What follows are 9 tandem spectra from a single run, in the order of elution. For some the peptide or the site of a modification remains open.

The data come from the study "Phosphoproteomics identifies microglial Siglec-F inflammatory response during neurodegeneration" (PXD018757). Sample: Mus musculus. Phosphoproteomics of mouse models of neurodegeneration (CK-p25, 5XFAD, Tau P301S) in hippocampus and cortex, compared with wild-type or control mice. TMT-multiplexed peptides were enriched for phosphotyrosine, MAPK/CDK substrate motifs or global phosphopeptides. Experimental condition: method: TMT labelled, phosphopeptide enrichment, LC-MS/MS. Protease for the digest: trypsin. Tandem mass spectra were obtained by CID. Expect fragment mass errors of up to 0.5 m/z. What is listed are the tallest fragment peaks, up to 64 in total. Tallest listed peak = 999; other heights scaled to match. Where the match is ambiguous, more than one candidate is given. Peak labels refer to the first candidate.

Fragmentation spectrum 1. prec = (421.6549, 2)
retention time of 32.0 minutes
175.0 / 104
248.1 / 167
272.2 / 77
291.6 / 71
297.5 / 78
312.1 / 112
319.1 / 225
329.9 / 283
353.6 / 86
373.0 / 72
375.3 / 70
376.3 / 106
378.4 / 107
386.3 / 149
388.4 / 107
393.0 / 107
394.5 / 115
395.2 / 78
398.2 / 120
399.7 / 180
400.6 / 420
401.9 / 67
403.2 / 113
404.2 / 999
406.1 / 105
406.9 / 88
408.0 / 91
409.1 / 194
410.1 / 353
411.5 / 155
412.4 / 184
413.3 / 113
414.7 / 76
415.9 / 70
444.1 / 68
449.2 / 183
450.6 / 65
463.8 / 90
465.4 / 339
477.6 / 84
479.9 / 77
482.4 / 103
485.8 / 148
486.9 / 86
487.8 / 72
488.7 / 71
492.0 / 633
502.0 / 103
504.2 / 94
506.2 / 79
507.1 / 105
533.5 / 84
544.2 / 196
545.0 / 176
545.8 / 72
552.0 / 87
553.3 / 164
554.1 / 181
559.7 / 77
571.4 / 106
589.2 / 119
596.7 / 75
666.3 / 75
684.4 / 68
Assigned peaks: none made
Sequence: no peptide assigned

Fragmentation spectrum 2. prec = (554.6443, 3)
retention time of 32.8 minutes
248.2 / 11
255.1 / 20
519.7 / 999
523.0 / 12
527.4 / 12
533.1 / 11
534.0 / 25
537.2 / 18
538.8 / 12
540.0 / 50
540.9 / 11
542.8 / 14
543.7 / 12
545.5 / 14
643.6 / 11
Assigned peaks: none made
Sequence: [+229.1629]-AAGPGLSPAGASHALR, probability 60%; alternatively another sequence or form, probability 40%

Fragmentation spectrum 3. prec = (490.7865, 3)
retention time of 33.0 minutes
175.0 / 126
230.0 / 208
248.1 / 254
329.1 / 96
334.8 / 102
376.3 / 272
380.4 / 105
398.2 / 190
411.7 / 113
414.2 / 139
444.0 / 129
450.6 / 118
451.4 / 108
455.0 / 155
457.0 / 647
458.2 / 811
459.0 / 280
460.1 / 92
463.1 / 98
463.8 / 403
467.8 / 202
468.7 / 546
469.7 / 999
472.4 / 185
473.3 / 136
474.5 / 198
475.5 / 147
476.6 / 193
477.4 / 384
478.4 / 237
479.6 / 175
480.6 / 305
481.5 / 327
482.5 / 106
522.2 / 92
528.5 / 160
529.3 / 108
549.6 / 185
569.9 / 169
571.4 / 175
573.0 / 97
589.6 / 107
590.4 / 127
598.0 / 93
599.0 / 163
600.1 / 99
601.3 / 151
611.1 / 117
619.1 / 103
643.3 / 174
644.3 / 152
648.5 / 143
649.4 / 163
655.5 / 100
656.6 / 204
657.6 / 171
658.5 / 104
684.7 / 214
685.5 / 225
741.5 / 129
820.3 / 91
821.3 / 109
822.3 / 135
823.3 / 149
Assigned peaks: none made
Sequence: no peptide assigned

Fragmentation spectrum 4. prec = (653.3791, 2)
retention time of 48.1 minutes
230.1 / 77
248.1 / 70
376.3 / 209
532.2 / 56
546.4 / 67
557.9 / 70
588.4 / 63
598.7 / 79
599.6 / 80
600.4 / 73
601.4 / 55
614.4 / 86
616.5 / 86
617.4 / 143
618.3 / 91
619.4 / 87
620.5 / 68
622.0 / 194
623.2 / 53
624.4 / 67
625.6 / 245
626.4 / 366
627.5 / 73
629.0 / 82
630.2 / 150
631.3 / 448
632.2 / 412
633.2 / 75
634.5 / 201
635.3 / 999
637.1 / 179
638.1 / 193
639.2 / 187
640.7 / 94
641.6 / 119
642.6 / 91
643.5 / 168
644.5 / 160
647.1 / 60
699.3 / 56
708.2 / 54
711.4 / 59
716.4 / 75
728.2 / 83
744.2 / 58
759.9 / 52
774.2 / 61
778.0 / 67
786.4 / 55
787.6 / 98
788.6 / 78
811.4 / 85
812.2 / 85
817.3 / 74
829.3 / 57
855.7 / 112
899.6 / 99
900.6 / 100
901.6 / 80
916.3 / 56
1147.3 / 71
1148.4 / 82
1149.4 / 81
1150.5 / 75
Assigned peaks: 376.3 (y_1 +K[+229.1629]) | 546.4 (y_3 +GL) | 532.2 (b_3 +[+229.1629]-C[+57.0215]AA) | 817.3 (b_6 +DLG) | 899.6 (y_7-NH3)
Sequence: [+229.1629]-C[+57.0215]AADLGLK[+229.1629], probability 70%; alternatively another sequence or form, probability 30%

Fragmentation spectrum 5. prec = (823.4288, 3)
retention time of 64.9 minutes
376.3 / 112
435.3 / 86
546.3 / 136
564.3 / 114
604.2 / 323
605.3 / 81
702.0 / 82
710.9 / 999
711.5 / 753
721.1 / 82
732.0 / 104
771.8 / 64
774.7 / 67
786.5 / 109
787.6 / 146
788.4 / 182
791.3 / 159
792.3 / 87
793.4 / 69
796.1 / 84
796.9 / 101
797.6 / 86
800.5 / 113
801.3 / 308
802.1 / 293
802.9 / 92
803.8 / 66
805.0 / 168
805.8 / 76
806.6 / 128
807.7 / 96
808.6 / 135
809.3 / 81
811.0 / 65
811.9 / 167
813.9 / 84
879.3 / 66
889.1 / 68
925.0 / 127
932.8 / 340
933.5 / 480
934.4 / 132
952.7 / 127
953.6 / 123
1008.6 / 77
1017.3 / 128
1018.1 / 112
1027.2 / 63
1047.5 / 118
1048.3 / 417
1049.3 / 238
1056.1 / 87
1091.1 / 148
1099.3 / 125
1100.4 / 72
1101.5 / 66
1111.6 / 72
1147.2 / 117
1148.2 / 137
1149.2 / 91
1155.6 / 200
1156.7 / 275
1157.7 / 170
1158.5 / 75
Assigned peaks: 435.3 (y_3 +FIR) | 564.3 (y_4 +E) | 806.6 (y_6 +LE) | 710.9 (y_10^2+) | 932.8 (y_14^2+) | 1056.1 (y_16^2+ +MD) | 604.2 (b_3 +[+229.1629]-QMD) | 1048.3 (b_7) | 732.0 (b_9^2+ +GK[+229.1629]) | 1091.1 (b_15^2+) | 546.3 (y_4-H2O) | 801.3 (b_5-H2O) | 1008.6 (b_14-H2O^2+) | 788.4 (b_10^2+ or y_6-H2O) | 605.3 (b_3 iso1) | 1049.3 (b_7 iso1)
Sequence: [+229.1629]-QMDTNNDGK[+229.1629]LSLEEFIR, probability 95%
Mods: a TMT 6/10/11-plex tag on the N-terminus and a TMT 6/10/11-plex tag on K9; Theoretical neutral mass: 2467.2783 Da; Precursor error: -5.5 ppm; Bond coverage: 8 of 16; Protein's organism: Mus musculus

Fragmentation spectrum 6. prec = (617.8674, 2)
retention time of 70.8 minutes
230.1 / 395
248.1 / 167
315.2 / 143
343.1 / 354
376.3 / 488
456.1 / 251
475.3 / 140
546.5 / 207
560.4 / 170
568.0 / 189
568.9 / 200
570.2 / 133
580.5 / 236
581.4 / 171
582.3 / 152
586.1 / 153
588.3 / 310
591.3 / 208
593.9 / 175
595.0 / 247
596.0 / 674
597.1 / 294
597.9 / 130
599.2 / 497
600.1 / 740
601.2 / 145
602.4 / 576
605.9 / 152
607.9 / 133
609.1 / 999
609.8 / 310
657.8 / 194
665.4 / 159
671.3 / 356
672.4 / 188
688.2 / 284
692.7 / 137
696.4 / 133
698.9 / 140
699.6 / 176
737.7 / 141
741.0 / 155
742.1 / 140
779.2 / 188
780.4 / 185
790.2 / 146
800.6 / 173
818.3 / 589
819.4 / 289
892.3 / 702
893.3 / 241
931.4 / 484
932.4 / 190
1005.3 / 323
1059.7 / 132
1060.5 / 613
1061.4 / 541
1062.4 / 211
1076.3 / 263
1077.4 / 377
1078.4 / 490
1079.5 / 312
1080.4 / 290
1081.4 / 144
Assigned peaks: 779.2 (y_6) | 892.3 (y_7 +L) | 343.1 (b_1 +[+229.1629]-L) | 456.1 (b_2 +L) | 570.2 (b_3 +N) | 671.3 (b_4 +T) | 818.3 (b_5 +F) | 931.4 (b_6 +L) | 1060.5 (b_7 +E) | 315.2 (a_1) | 609.1 (parent-H2O^2+) | 672.4 (b_4 iso1) | 819.4 (b_5 iso1) | 893.3 (y_7 iso1) | 932.4 (b_6 iso1)
Sequence: [+229.1629]-LLNTFLER, probability 90%
Mods: a TMT 6/10/11-plex tag on the N-terminus; Theoretical neutral mass: 1233.7284 Da; Precursor error: -6.6 ppm; Bond coverage: 7 of 7; Protein's organism: Mus musculus

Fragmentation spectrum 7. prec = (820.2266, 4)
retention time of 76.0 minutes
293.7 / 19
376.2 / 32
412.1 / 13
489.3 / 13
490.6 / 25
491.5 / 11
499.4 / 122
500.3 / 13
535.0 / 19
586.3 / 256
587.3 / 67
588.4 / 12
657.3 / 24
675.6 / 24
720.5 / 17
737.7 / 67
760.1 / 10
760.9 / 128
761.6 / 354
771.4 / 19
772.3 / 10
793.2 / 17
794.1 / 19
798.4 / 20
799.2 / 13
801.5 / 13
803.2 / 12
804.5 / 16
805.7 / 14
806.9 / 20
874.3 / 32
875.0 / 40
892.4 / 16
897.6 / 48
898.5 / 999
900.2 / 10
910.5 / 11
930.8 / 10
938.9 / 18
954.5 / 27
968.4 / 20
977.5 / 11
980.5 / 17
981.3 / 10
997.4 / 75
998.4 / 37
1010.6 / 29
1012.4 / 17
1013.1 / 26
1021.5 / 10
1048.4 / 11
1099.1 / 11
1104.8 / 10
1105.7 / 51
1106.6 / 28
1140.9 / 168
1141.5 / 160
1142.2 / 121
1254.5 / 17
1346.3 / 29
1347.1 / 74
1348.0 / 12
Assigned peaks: 376.2 (y_1 +K[+229.1629]) | 586.3 (y_3 +PL) | 657.3 (y_4 +A) | 997.4 (y_7 +PEN) | 499.4 (y_7^2+) | 675.6 (b_11^3+) | 1105.7 (b_12^2+ +W) | 737.7 (b_12^3+) | 1140.9 (b_13^2+ +A) | 761.6 (b_13^3+) | 1347.1 (b_17^2+) | 898.5 (b_17^3+) | 587.3 (y_3 iso1) | 998.4 (y_7 iso1)
Sequence: [+229.1629]-ESK[+229.1629]K[+229.1629]EDLVFIFWAPENAPLK[+229.1629], probability 98%
Mods: a TMT 6/10/11-plex tag on the N-terminus, a TMT 6/10/11-plex tag on K3, a TMT 6/10/11-plex tag on K4 and a TMT 6/10/11-plex tag on K20; Theoretical neutral mass: 3276.8934 Da; Precursor error: -4.9 ppm; Bond coverage: 6 of 19; Protein's organism: Mus musculus

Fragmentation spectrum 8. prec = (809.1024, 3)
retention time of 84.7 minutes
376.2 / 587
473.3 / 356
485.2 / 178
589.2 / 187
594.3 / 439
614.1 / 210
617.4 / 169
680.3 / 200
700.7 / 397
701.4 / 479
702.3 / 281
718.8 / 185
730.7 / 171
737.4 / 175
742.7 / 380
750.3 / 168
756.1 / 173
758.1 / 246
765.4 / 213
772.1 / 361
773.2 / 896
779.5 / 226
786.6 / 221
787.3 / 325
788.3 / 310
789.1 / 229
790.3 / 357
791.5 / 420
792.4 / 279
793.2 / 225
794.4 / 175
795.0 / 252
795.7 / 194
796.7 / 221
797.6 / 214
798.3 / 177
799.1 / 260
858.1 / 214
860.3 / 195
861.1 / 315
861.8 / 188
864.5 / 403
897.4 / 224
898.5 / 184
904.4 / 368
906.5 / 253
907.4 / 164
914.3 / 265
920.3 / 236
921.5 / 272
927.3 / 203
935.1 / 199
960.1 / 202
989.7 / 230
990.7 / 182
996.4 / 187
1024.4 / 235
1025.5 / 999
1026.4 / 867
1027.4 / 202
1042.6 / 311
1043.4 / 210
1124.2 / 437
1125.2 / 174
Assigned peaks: 376.2 (y_1 +K[+229.1629]) | 594.3 (y_3 +FA) | 700.7 (y_10^2+) | 914.3 (y_14^2+) | 798.3 (b_6) | 897.4 (b_7 +V) | 742.7 (b_12^2+) | 1025.5 (b_17^2+)
Sequence: [+229.1629]-SLPASLVEPDFVMTDFAK[+229.1629], probability 60%; alternatively another sequence or form, probability 40%

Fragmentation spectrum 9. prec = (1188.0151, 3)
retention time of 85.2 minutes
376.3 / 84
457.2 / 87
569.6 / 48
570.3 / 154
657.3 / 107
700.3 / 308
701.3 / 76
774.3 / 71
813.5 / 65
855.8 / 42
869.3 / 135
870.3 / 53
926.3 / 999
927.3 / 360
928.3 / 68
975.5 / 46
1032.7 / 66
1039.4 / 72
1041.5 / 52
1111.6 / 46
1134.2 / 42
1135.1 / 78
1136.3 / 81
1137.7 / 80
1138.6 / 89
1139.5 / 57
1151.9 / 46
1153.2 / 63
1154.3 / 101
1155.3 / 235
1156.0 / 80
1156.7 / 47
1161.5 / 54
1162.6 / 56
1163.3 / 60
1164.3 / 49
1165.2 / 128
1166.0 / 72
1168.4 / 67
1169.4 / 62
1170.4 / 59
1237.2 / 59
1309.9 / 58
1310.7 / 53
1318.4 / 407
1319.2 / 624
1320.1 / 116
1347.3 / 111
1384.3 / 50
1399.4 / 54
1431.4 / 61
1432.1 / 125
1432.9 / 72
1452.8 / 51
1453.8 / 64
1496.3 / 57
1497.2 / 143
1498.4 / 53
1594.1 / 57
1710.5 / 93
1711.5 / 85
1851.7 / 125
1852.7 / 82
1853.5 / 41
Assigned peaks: 376.3 (y_1 +K[+229.1629]) | 700.3 (y_4 +PNI) | 926.3 (y_6 +PE) | 1041.5 (y_7 +D) | 813.5 (y_10^2+ +NLK[+229.1629]) | 1851.7 (y_12 +PE) | 1163.3 (y_16^2+) | 1347.3 (y_20^2+) | 1497.2 (y_23^2+ +SPD) | 457.2 (b_2 +[+229.1629]-NL) | 570.3 (b_3 +I) | 657.3 (b_4 +S) | 869.3 (b_6 +PD) | 1039.4 (b_8 +LG) | 1138.6 (b_9 +V) | 855.8 (b_14^2+) | 1319.2 (b_20^2+) | 1432.1 (b_22^2+ +PE) | 1594.1 (b_25^2+ +PNI) | 1154.3 (y_16-H2O^2+) | 701.3 (y_4 iso1) | 870.3 (b_6 iso1) | 927.3 (y_6 iso1) | 1139.5 (b_9 iso1) | 1852.7 (y_12 iso1)
Sequence: [+229.1629]-NLISPDLGVVFLNVPENLK[+229.1629]DPEPNIK[+229.1629], probability 99%
Mods: a TMT 6/10/11-plex tag on the N-terminus, a TMT 6/10/11-plex tag on K19 and a TMT 6/10/11-plex tag on K26; Theoretical neutral mass: 3561.0427 Da; Precursor error: -5.4 ppm; Bond coverage: 13 of 25; Protein's organism: Mus musculus